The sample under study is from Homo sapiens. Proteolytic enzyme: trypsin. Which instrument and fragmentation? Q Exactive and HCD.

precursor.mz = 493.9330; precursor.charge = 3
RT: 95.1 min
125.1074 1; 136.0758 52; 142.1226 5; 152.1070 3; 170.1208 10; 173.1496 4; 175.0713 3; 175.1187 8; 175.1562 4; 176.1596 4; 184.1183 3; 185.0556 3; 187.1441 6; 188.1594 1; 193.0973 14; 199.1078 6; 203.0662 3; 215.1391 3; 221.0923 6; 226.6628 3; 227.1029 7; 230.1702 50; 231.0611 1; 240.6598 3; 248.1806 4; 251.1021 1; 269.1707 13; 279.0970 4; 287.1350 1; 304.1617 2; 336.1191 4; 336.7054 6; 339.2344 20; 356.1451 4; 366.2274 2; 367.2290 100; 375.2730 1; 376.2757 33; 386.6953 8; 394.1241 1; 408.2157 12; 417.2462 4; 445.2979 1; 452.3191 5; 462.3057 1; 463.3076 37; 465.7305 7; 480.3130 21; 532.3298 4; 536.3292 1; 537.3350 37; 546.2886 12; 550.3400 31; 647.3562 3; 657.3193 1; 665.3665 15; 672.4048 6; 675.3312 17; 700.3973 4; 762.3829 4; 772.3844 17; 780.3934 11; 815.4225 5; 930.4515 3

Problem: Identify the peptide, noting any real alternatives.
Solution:
#1 [TMT6plex]-HIGYDDSSK[TMT6plex] | 99%

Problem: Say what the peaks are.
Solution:
| m/z | ion |
|---|---|
| 376.2757 | y1 +K[TMT6plex] |
| 463.3076 | y2 +S |
| 550.3400 | y3 +S |
| 665.3665 | y4 +D |
| 780.3934 | y5 +D |
| 367.2290 | b1 +[TMT6plex]-H |
| 184.1183 | b1++ |
| 480.3130 | b2 +I |
| 240.6598 | b2++ |
| 537.3350 | b3 +G |
| 269.1707 | b3++ |
| 700.3973 | b4 +Y |
| 815.4225 | b5 +D |
| 408.2157 | b5++ |
| 930.4515 | b6 +D |
| 465.7305 | b6++ |
| 445.2979 | y2-H2O |
| 532.3298 | y3-H2O |
| 647.3562 | y4-H2O |
| 762.3829 | y5-H2O |
| 462.3057 | b2-H2O |
| 339.2344 | a1 |
| 452.3191 | a2 |
| 672.4048 | a4 |
| 175.0713 | int. SS |
| 185.0556 | int. DS-H2O |
| 193.0973 | int. GY-CO |
| 203.0662 | int. DS |
| 221.0923 | int. GY |
| 231.0611 | int. DD |
| 251.1021 | int. YD-CO |
| 279.0970 | int. YD |
| 336.1191 | int. GYD |
| 394.1241 | int. YDD |
| 136.0758 | immonium Y |
| 230.1702 | whole tag |

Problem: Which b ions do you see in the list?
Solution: b1, b2, b3, b4, b5 and b6.